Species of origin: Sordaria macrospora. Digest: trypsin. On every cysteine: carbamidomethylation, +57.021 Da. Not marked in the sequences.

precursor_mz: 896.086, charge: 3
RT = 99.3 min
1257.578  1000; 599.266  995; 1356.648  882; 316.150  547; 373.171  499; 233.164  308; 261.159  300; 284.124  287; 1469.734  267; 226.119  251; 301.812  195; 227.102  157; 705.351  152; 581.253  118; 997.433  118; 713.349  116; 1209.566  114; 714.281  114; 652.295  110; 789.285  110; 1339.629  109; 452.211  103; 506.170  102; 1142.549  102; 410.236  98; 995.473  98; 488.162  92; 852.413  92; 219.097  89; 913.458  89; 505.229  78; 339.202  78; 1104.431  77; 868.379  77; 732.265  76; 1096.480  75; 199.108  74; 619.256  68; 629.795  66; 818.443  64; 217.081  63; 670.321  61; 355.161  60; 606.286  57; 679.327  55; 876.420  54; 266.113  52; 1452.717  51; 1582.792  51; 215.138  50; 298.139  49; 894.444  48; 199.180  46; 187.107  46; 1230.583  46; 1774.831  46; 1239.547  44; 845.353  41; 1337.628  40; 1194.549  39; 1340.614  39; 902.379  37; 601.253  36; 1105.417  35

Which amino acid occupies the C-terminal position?
That is glutamate (E).

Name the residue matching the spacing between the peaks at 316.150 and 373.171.
Observed 57.021, residue mass 57.021, matched to glycine (G).

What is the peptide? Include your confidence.
FLEDFKNTFDVIITDSSDPEGPAE
Estimated confidence: 99%

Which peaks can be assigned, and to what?
| m/z | ion |
|---|---|
| 1257.578 | b10+ |
| 599.266 | y6+ |
| 1356.648 | b11+ |
| 316.150 | y3+ |
| 373.171 | y4+ |
| 233.164 | a2+ |
| 261.159 | b2+ |
| 284.124 | PEG internal |
| 1469.734 | b12+ |
| 226.119 | GPA internal |
| 227.102 | PE internal |
| 581.253 | y6-H2O+ |
| 652.295 | b5+ |
| 1339.629 | b11-NH3+ |
| 452.211 | PEGPA internal |
| 1142.549 | b9+ |
| 995.473 | b8+ |
| 219.097 | y2+ |
| 505.229 | b4+ |
| 1104.431 | y11+ |
| 199.108 | PE-CO internal |
| 217.081 | TD internal |
| 355.161 | y4-H2O+ |
| 876.420 | b7-H2O+ |
| 266.113 | PEG-H2O internal |
| 215.138 | IT internal |
| 298.139 | y3-H2O+ |

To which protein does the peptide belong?
PABS domain-containing protein (SMACR_06606, A0A8S8ZQ55), residues 152 to 175.

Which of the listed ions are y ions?
y2, y3, y4, y6 and y11.